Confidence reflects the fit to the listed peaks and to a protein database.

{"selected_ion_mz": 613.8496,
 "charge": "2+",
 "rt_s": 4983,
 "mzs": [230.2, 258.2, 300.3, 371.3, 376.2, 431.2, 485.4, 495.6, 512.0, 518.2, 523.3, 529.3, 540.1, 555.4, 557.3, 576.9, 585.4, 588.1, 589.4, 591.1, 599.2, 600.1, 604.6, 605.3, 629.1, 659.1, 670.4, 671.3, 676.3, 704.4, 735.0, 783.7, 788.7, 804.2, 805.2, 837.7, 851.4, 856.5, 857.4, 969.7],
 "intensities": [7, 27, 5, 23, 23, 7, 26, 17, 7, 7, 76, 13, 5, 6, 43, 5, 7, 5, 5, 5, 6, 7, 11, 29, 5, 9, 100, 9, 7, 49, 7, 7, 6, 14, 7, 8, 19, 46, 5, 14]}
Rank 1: WALWFFK(+229.16) (prob. 0.99)
Chemical formula: C63[13C]4H88N11[15N]O10 | Calculated monoisotopic mass: 1225.6851 Da | Precursor error: -0.4 ppm | Intensity explained: 73% | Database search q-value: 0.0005
Peaks accounted for:
230.2,a2
258.2,b2
371.3,b3
376.2,y1
485.4,y5++
523.3,y2
529.3,a4
557.3,b4
604.6,prec-H2O++
670.4,y3
671.3,y3 13C
676.3,a5
704.4,b5
851.4,b6
856.5,y4
857.4,y4 13C
969.7,y5

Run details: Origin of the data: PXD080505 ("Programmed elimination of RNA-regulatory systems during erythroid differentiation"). Organisms in this study: Homo sapiens and Mus musculus. Sample details: material: sorted blood reticulocytes; method: TMT multiplexed, SPS-MS3 with FAIMS; fraction: BPRP fraction 03. Enzyme: trypsin. The method of fragmentation was CID. Fragment m/z values are accurate only to about 0.5.